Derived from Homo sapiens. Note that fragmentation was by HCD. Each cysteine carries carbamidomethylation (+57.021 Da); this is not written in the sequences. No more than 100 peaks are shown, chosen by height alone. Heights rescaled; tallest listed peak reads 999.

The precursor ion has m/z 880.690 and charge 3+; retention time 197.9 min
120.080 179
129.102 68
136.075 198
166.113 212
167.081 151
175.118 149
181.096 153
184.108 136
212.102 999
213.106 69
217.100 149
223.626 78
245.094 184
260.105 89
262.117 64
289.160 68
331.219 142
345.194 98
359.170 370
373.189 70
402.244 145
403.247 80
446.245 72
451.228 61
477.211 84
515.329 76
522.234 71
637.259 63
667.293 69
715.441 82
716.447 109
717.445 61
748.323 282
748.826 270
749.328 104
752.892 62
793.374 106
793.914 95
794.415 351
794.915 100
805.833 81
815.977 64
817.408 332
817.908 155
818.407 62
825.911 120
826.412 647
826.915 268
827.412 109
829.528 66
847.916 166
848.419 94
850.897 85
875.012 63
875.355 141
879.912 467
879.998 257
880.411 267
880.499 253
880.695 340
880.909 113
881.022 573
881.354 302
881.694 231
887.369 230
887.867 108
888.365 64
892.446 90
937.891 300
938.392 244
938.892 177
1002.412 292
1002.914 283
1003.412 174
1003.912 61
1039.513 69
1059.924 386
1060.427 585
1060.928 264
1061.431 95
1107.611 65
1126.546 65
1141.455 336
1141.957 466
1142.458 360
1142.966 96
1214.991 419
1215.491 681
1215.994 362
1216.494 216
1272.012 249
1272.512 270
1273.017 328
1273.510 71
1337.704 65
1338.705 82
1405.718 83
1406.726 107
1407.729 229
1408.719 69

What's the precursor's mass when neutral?
That works out to 2639.048 Da: (m/z − 1.00728) × 3.

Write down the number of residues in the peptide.
The peptide is 21 residues long.

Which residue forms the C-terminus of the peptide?
That is arginine (R).

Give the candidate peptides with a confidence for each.
PNFYDETYDYGGFTMMFDDRR, probability 0.90

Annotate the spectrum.
120.080 F immonium, 136.075 Y immonium, 166.113 y2++, 175.118 y1, 184.108 a2, 212.102 b2, 213.106 b2 iso1, 223.626 y3++, 262.117 internal-NF, 331.219 y2, 359.170 b3, 446.245 y3, 522.234 b4, 637.259 b5, 748.323 y12++, 748.826 y12++ iso1, 749.328 y12++ iso2, 805.833 y13++, 875.012 precursor-NH3+++, 880.695 precursor+++, 881.022 precursor+++ iso1, 881.354 precursor+++ iso2, 881.694 precursor+++ iso3, 887.369 y14++, 887.867 y14++ iso1, 888.365 y14++ iso2, 937.891 y15++, 938.392 y15++ iso1, 938.892 y15++ iso2, 1002.412 y16++, 1002.914 y16++ iso1, 1003.412 y16++ iso2, 1003.912 y16++ iso3, 1059.924 y17++, 1060.427 y17++ iso1, 1060.928 y17++ iso2, 1061.431 y17++ iso3, 1141.455 y18++, 1141.957 y18++ iso1, 1142.458 y18++ iso2, 1142.966 y18++ iso3, 1214.991 y19++, 1215.491 y19++ iso1, 1215.994 y19++ iso2, 1216.494 y19++ iso3, 1272.012 y20++, 1272.512 y20++ iso1, 1273.017 y20++ iso2, 1273.510 y20++ iso3

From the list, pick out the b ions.
b2, b3, b4 and b5.

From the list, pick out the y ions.
y1, y2, y3, y12, y13, y14, y15, y16, y17, y18, y19 and y20.

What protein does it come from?
Heterogeneous nuclear ribonucleoprotein K (HNRNPK, P61978), residues 227 to 247.

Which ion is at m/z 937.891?
m/z 937.891 is identified as y15++, representing the last 15 residues (TYDYGGFTMMFDDRR), charge 2+.